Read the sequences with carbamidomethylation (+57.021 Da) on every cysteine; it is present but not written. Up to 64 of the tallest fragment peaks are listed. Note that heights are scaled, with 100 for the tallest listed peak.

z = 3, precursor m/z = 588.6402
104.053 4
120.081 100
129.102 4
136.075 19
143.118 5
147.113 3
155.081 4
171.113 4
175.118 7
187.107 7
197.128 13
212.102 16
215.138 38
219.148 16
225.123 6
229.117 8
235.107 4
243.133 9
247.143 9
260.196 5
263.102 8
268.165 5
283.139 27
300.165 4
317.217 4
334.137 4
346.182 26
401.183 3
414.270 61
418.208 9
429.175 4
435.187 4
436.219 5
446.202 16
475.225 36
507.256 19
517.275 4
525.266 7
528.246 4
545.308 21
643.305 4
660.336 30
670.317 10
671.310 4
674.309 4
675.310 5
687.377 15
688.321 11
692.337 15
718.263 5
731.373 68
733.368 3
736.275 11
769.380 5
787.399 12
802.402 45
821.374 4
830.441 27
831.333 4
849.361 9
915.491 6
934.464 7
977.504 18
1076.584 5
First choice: ELPNAYVFVADMPGLK
Match confidence: almost certain
Elemental formula: C82H126N18O23S
Monoisotopic mass: 1762.8964 Da
Mass error: +1.3 ppm
Intensity explained: 71%
Bond coverage: 12 of 15
Protein: SHSP domain-containing protein (AXG93_2912s1160, A0A176WG75)
Residues: 51-66
Taxon: Marchantia polymorpha
Order not fixed by the main ion series: E1-L2, P3-A5
Fragment matches: 104.053 [immonium M], 120.081 [immonium F], 129.102 [y1-H2O], 136.075 [immonium Y], 143.118 [internal VA-CO], 147.113 [y1], 155.081 [internal PG], 171.113 [internal VA], 212.102 [internal PN], 215.138 [a2], 219.148 [internal VF-CO], 225.123 [b2-H2O], 235.107 [internal AY], 243.133 [b2], 247.143 [internal VF], 260.196 [y2], 268.165 [internal PGL], 283.139 [internal PNA], 317.217 [y3], 414.270 [y4], 436.219 [b4-H2O], 446.202 [internal PNAY], 507.256 [b5-H2O], 525.266 [b5], 545.308 [y5], 643.305 [y6-NH3], 660.336 [y6], 670.317 [b6-H2O], 688.321 [b6], 692.337 [internal PNAYVF], 731.373 [y7], 769.380 [b7-H2O], 787.399 [b7], 830.441 [y8], 934.464 [b8], 977.504 [y9], 1076.584 [y10]
Further peaks fit a co-eluting peptide: FDATADDLIDVIEGNR (3+), giving 175.118 [y1], 263.102 [b2], 334.137 [b3], 346.182 [y3], 435.187 [b4], 475.225 [y4], 687.377 [y6], 736.275 [b7], 802.402 [y7], 849.361 [b8], 915.491 [y8]

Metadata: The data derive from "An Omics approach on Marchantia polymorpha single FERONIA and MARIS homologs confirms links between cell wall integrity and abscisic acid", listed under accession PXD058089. The biological source of the sample is Marchantia polymorpha. Sample conditions: run type: fraction series; material: thallus with rhizoids; pooled conditions: Tak-1, Tak-2, Mpfer-1, Mpmri-1; extract: strong cation exchange fractionation; fraction: SCX fraction 7. The proteins had been digested by trypsin. Precursors were fragmented using HCD; instrument: Q Exactive Plus.